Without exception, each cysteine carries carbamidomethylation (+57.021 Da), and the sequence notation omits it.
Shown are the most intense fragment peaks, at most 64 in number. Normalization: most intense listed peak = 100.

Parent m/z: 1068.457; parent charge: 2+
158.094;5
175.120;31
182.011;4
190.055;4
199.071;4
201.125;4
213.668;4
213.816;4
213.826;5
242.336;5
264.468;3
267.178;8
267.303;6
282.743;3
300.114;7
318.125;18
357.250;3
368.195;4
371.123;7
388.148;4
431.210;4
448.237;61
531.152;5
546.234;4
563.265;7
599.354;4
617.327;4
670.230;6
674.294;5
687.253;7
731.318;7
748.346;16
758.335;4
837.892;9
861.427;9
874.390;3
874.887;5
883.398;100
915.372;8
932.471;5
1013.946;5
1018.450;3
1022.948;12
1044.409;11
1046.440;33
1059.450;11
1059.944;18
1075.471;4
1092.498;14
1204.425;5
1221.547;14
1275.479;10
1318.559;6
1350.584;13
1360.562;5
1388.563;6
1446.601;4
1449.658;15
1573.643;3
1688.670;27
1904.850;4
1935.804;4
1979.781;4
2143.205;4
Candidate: TN(-17.03)GDCRVEECALGQDLCR
Match confidence: 0.70
What each peak is: y1-NH3 = 158.09, y1 = 175.12, b2 = 199.07, y2-NH3 = 318.13, b4 = 371.12, y3-NH3 = 431.21, y3 = 448.24, b5 = 531.15, y4-NH3 = 546.23, y4 = 563.27, b6-NH3 = 670.23, y5-NH3 = 674.29, b6 = 687.25, y6-NH3 = 731.32, y6 = 748.35, y7 = 861.43, y14-H2O++ = 874.39, y14-NH3++ = 874.89, y14++ = 883.40, b8 = 915.37, y8 = 932.47, b9 = 1044.41, p-H2O++ = 1059.45, p-NH3++ = 1059.94, y9-NH3 = 1075.47, y9 = 1092.50, b10 = 1204.43, y10 = 1221.55, b11 = 1275.48, y11 = 1350.58, a12 = 1360.56, b12 = 1388.56, y12 = 1449.66, b14 = 1573.64, b15 = 1688.67

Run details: Organism of origin: Homo sapiens. Conditioned medium collected after 48 h, concentrated and buffer-exchanged, then TCA/acetone precipitated, reduced, alkylated and trypsin digested, with C18 desalting; nanoLC C18 120-min gradient, Q Exactive HF, data-dependent top-20 HCD. Experimental condition: strain: MDA-MB-231; material: conditioned medium (secretome); health: breast cancer; time: 48 h conditioning. Proteolysis: trypsin. Mass spectrometer used: Q Exactive HF.